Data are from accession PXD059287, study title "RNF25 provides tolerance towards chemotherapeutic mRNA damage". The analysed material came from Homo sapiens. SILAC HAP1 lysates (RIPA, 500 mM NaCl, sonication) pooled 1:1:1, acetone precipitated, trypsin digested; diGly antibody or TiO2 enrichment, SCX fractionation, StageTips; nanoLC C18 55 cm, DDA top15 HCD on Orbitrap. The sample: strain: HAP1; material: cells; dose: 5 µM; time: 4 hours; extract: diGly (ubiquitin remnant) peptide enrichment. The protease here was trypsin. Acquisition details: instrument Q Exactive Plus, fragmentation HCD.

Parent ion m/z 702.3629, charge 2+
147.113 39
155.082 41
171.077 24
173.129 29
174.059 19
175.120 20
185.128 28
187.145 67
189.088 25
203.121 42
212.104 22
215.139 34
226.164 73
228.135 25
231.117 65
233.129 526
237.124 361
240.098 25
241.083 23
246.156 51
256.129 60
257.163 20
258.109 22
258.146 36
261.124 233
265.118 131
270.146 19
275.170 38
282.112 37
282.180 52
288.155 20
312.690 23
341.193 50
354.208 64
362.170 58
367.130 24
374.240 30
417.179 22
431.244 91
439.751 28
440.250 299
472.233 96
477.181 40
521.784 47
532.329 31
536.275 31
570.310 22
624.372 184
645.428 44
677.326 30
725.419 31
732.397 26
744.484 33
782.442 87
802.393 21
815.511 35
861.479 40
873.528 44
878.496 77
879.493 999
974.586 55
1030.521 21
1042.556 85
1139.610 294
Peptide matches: {"TYPYPGTPITQR[Label:13C(6)15N(4)]": 0.99}
Mods: a heavy SILAC label on R12
Calculated mass: 1402.7120 Da
Precursor mass error: -0.6 ppm
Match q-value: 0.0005
Protein match: F-box only protein 42 (FBXO42, Q6P3S6)
Taxon: Homo sapiens
Order not fixed by the main ion series: T1-Y2, P8-Q11
Explained peaks: [(155.082, "int PG"), (185.128, "y1"), (187.145, "int IT-CO"), (215.139, "int IT"), (233.129, "int YP-CO"), (237.124, "a2"), (256.129, "int PGT"), (261.124, "int YP"), (265.118, "b2"), (354.208, "y6-H2O++"), (362.170, "b3"), (431.244, "y8-H2O++"), (440.250, "y8++"), (521.784, "y9++"), (570.310, "y10++"), (624.372, "y5"), (725.419, "y6"), (782.442, "y7"), (861.479, "y8-H2O"), (879.493, "y8"), (1042.556, "y9"), (1139.610, "y10")]